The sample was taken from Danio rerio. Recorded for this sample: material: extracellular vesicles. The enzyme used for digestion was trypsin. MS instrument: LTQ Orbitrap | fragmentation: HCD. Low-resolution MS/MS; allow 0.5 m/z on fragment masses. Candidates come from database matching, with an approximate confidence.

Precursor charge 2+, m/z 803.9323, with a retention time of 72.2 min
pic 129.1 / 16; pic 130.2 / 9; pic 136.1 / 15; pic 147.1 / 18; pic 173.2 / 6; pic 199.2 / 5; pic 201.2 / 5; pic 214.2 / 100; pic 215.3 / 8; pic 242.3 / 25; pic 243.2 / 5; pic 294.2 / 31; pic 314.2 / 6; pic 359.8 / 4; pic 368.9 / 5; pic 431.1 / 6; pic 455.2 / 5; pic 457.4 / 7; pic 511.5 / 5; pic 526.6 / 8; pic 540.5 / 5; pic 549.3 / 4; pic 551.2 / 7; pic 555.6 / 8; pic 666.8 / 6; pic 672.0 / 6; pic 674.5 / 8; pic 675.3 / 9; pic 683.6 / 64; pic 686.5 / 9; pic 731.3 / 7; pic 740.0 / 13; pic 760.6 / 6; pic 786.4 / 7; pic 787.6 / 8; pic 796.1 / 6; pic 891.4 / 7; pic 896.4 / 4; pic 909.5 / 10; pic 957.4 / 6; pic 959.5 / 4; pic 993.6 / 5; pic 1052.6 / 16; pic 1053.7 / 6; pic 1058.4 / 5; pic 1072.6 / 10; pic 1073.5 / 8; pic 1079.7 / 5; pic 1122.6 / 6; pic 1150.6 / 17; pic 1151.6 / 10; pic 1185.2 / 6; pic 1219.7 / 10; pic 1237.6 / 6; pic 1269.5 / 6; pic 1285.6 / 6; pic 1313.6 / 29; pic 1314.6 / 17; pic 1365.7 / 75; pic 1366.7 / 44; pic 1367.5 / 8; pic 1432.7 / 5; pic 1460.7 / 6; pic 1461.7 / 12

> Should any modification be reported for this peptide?
Yes. Present: carbamidomethylation on the N-terminus.

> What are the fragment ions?
a2 at 214.2, y12 at 1365.7, y12^2 at 683.6, y12 13C at 1366.7, y2 at 294.2, b12 at 1313.6, b2 at 242.3, y1 at 147.1, b12 13C at 1314.6, b11 at 1150.6, b1 at 129.1, y9 at 1052.6, immonium Y at 136.1, y13^2 at 740.0, y13-17 at 1461.7, b11 13C at 1151.6, y6 at 686.5, y12-18^2 at 674.5, y3 at 457.4, a12 at 1285.6, y9 13C at 1053.7, a11 at 1122.6, b10 at 1079.7, a13 at 1432.7, y8 at 896.4

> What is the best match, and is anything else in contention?
(+57.02)-ALPTDRPLASAYFK - 85%

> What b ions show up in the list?
b1, b2, b10, b11 and b12.

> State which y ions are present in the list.
y1, y2, y3, y6, y8, y9, y12 and y13.

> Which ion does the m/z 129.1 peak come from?
The ion at m/z 129.1 is b1, corresponding to the first residue (A), charge 1+.